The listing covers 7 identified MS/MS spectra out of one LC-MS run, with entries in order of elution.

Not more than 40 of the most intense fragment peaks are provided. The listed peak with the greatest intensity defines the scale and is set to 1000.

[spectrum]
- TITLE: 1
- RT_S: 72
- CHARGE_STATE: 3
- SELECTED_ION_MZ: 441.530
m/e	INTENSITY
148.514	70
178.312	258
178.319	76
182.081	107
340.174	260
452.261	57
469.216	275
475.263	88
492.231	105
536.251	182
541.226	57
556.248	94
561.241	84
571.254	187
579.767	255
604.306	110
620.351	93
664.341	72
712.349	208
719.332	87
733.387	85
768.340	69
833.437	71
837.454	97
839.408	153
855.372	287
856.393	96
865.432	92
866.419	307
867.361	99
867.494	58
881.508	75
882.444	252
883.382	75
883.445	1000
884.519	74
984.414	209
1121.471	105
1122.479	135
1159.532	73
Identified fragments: y(1) = 182.081, c(3) = 340.174, c(4) = 469.216, c(10)++ = 536.251, y(5) = 541.226, c(5) = 556.248, z(10)++ = 561.241, b(11)++ = 571.254, c(11)++ = 579.767, c(6) = 712.349, z(7) = 768.340, z(8) = 855.372, z(9) = 984.414, z(10) = 1121.471, z(10)+H = 1122.479
Interpretation: GQHESRSGQSSY
Confidence: confident
Explained intensity: 41%

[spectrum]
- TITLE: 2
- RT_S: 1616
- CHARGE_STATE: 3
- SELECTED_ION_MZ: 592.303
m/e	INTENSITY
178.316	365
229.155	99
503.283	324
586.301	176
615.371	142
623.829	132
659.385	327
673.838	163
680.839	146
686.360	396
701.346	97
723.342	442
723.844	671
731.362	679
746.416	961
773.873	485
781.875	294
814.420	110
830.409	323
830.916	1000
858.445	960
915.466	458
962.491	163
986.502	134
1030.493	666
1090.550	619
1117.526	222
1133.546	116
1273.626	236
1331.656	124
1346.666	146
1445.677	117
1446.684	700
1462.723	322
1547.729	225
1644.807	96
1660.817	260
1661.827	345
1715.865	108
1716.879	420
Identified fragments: y(2) = 229.155, c(5) = 503.283, precursor-H2O+++ = 586.301, c(11)++ = 623.829, c(6) = 659.385, y(12)++ = 673.838, z(6) = 686.360, c(7) = 746.416, b(14)++ = 773.873, y(14)++ = 781.875, z(7) = 814.420, z(15)++ = 830.409, c(15)++ = 830.916, z(8) = 915.466, c(9) = 962.491, z(9) = 1030.493, c(10) = 1090.550, z(10) = 1117.526, y(10) = 1133.546, z(11) = 1273.626, z(12)+H = 1331.656, y(12) = 1346.666, z(13)+H = 1446.684, c(13) = 1462.723, z(14)+H = 1547.729, c(15) = 1660.817, c(15) isotope = 1661.827
Interpretation: VITDGRSDTQRDTTPL
Confidence: confident
Explained intensity: 68%

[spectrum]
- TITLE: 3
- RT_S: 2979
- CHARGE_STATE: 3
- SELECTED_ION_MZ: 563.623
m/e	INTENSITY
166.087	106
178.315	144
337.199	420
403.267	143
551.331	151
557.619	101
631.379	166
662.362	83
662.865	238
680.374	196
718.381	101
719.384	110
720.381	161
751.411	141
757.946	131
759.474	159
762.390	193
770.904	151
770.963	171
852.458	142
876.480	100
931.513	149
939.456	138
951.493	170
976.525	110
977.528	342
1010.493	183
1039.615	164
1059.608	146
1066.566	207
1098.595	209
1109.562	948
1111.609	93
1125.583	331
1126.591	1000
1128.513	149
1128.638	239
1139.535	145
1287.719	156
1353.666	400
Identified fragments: y(1) = 166.087, c(2) = 337.199, c(4) = 551.331, precursor-H2O+++ = 557.619, c(12)++ = 662.865, c(5) = 680.374, c(13)++ = 720.381, c(6) = 751.411, b(14)++ = 762.390, c(14)++ = 770.904, c(7) = 852.458, z(9) = 939.456, z(10) = 1010.493, z(11) = 1139.535, z(13) = 1353.666
Interpretation: YRITEATKTVGSDTF
Confidence: confident
Explained intensity: 33%

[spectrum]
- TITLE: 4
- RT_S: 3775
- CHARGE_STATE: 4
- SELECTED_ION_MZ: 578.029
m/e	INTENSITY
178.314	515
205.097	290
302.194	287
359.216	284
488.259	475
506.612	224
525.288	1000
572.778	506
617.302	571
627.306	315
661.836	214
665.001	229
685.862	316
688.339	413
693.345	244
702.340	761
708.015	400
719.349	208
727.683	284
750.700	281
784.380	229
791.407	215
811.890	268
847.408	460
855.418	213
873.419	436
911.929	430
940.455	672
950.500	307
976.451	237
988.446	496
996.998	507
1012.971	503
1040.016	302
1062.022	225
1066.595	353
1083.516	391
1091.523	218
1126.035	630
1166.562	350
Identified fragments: y(1) = 205.097, c(3) = 302.194, c(4) = 359.216, c(5) = 488.259, c(12)++ = 572.778, c(6) = 617.302, c(18)+++ = 627.306, z(10)++ = 661.836, c(19)+++ = 665.001, c(14)++ = 685.862, c(7) = 688.339, b(20)+++ = 702.340, c(20)+++ = 708.015, z(11)++ = 719.349, y(19)+++ = 727.683, y(13)++ = 784.380, z(14)++ = 811.890, z(15)++ = 847.408, y(15)++ = 855.418, c(10) = 873.419, z(16)++ = 911.929, c(18)++ = 940.455, z(17)++ = 976.451, c(11) = 988.446, c(19)++ = 996.998, y(18)++ = 1012.971, z(9) = 1166.562
Interpretation: GARGEEAAGGDRLIHEQDLEW
Confidence: confident
Explained intensity: 68%

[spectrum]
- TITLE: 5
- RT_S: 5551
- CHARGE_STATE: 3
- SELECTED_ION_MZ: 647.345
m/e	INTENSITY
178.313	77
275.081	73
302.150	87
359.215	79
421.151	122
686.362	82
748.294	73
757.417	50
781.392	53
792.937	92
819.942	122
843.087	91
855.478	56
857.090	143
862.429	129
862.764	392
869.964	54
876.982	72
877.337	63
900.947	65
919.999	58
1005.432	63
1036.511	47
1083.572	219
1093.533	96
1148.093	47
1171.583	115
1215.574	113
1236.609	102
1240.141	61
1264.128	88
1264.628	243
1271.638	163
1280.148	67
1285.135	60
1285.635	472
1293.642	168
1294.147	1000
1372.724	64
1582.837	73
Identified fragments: y(2) = 302.150, c(3) = 359.215, c(13)++ = 757.417, c(14)++ = 792.937, b(15)++ = 819.942, z(15)++ = 869.964, c(16)++ = 876.982, z(11)+H = 1215.574
Interpretation: QGRRVINLPLDSM(+15.99)AAPW
Confidence: fairly confident
Explained intensity: 13%

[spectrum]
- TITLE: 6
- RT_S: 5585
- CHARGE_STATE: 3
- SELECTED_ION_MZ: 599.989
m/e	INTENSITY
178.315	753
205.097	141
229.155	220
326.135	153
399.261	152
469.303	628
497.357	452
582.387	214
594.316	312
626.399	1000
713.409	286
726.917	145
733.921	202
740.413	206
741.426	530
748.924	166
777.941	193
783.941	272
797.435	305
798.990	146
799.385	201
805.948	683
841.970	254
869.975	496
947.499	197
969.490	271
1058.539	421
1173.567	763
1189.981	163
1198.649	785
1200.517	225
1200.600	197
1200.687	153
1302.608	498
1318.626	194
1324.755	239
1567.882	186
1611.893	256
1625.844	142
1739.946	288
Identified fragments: y(1) = 205.097, c(4) = 497.357, precursor-NH3+++ = 594.316, c(5) = 626.399, c(12)++ = 713.409, b(13)++ = 740.413, c(6) = 741.426, c(13)++ = 748.924, b(14)++ = 797.435, c(14)++ = 805.948, z(9) = 1058.539, z(10) = 1173.567, z(11) = 1302.608, y(11) = 1318.626, c(11) = 1324.755, z(14) = 1625.844
Interpretation: RIPIEDKDLINTANW
Confidence: confident
Explained intensity: 48%

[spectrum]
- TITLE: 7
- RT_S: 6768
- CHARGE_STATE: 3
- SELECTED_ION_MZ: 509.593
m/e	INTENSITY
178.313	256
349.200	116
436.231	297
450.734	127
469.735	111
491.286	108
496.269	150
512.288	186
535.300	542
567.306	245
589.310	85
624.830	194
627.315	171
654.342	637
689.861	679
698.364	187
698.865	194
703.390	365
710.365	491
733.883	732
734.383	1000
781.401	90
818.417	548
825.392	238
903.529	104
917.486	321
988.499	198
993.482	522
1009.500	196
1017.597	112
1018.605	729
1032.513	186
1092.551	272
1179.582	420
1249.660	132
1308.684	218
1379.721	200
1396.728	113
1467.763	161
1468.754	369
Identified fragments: z(3) = 349.200, c(3) = 436.231, b(8)++ = 450.734, y(8)++ = 469.735, z(4) = 496.269, y(4) = 512.288, c(4) = 535.300, b(5) = 589.310, z(11)++ = 624.830, y(5) = 627.315, c(11)++ = 654.342, c(12)++ = 689.861, z(12)++ = 698.364, z(12)++ isotope = 698.865, c(6) = 703.390, z(6) = 710.365, c(7) = 818.417, z(7) = 825.392, c(8) = 917.486, z(9) = 993.482, y(9) = 1009.500, c(9) = 1032.513, z(10) = 1092.551, c(10) = 1179.582, z(11)+H = 1249.660, z(12)+H = 1396.728
Interpretation: DFRVAPDVDFKAF
Confidence: confident
Explained intensity: 62%

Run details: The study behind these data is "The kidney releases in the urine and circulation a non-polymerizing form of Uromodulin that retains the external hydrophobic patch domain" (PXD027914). The origin of the sample is Homo sapiens. Protease: chymotrypsin. Precursors were fragmented using EThcD.